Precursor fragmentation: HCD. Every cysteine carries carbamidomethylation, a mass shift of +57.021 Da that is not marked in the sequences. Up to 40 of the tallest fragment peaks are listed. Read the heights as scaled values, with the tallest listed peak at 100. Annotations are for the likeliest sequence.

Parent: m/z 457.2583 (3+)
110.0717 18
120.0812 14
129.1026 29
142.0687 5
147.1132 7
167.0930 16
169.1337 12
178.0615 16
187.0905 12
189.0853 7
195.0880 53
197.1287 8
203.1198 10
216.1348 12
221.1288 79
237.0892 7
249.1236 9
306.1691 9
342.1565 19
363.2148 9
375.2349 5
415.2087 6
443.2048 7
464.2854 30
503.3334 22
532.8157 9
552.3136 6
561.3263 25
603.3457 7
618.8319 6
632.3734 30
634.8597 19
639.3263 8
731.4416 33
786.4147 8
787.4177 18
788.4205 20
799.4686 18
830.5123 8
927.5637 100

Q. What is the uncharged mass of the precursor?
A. Take the m/z, subtract 1.00728, multiply what remains by 3, and you get 1368.753 Da.

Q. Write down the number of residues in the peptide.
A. The peptide is 12 residues long.

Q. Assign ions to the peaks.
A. y1 (147.11), y4 (503.33), y5 (632.37), y6 (731.44), y7 (830.51), y8 (927.56), y8²⁺ (464.29), y9²⁺ (532.82), y10²⁺ (561.33), y11²⁺ (634.86), b2 (249.12), b4 (443.20), b6 (639.33), y1-H2O (129.10), a2 (221.13), a4 (415.21), internal-GH-CO (167.09), internal-PV-CO (169.13), internal-GH (195.09), internal-PV (197.13), internal-FGH (342.16), immonium H (110.07), immonium F (120.08)

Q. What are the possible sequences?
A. TFGHPVVESLRK (confidence 99%)

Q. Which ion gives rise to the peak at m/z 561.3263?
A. The ion y10²⁺ gives the peak at m/z 561.3263; it corresponds to the last 10 residues (GHPVVESLRK), charge 2+.

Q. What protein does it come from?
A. Ribulose-phosphate 3-epimerase (RPE, Q96AT9), residues 48 to 59 (other genes whose proteins hold it: 1).